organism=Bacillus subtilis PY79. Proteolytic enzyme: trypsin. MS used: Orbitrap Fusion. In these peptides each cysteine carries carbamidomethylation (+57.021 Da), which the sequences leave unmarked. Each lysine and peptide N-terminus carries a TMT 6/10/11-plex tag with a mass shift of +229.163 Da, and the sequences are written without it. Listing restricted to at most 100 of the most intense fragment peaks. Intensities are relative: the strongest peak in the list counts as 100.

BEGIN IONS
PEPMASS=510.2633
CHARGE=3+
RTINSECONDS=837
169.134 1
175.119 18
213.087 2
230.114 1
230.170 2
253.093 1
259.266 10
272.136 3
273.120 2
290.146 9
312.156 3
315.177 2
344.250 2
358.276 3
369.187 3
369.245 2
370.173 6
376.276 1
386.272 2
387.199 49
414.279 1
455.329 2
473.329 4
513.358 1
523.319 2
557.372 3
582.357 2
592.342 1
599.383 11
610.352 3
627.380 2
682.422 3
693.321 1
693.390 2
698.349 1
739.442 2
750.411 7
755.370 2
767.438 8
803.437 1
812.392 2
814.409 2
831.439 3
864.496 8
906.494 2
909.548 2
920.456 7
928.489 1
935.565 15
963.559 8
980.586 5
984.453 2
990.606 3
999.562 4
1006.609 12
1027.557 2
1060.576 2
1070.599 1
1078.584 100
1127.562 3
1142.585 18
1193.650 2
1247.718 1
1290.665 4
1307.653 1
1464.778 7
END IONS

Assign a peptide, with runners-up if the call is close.
RPGSM[Oxidation]GPVDPN[Deamidated]R
Estimated probability: 0.99

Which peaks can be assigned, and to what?
ion	m/z
b9-CH4SO+	1078.584
y3+	387.199
b9+	1142.585
y1+	175.119
a4+	599.383
y2+	290.146
b7-CH4SO+	864.496
b8-CH4SO+	963.559
b6-CH4SO+	767.438
y3-NH3+	370.173
a8+	999.562
b11-CH4SO+	1290.665
b4-NH3+	610.352
a1+	358.276
b6+	831.439
y7-H2O++	369.187
y2-H2O+	272.136
internal-PVD	312.156
b6-NH3+	814.409
b8+	1027.557
intact tag	230.170
y2-NH3+	273.120
a2+	455.329
b1+	386.272
b4+	627.380
b3-NH3+	523.319
y7+	755.370
b7+	928.489
y6+	698.349
a6+	803.437

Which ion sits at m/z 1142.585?
The ion observed at m/z 1142.585 is b9+. It represents the first 9 residues (RPGSMGPVD), charge 1+.

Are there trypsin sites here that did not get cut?
There are none.

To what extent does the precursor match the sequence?
The theoretical m/z is 510.2628, which gives an error of +0.9 ppm.